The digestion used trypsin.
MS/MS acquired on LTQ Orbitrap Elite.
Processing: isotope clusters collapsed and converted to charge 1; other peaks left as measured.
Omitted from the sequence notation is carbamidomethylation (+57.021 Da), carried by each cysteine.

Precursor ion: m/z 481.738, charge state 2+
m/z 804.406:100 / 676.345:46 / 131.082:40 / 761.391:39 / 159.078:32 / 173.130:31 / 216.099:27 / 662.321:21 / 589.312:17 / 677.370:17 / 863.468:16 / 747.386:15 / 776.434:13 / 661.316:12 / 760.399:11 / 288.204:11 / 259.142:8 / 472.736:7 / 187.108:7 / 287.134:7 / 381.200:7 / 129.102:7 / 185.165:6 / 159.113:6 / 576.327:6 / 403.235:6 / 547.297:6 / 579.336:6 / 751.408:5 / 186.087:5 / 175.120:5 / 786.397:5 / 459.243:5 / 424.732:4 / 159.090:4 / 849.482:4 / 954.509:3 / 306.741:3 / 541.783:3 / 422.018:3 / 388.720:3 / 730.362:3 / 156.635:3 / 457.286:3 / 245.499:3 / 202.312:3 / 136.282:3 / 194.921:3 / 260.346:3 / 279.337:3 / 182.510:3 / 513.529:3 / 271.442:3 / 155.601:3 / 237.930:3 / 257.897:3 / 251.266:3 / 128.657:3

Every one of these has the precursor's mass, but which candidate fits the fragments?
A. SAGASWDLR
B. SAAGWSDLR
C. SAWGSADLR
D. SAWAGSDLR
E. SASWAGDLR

Option A, SAGASWDLR.

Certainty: almost certain
Fragment assignments: y1 at 175.120 | y2 at 288.204 | y3 at 403.235 | y4 at 589.312 | y5 at 676.345 | y6 at 747.386 | y7 at 804.406 | b2 at 159.078 | b3 at 216.099 | b4 at 287.134 | y6-NH3 at 730.362 | y7-H2O at 786.397 | a2 at 131.082 | a4 at 259.142 | precursor-H2O++ at 472.736 | imm W at 159.090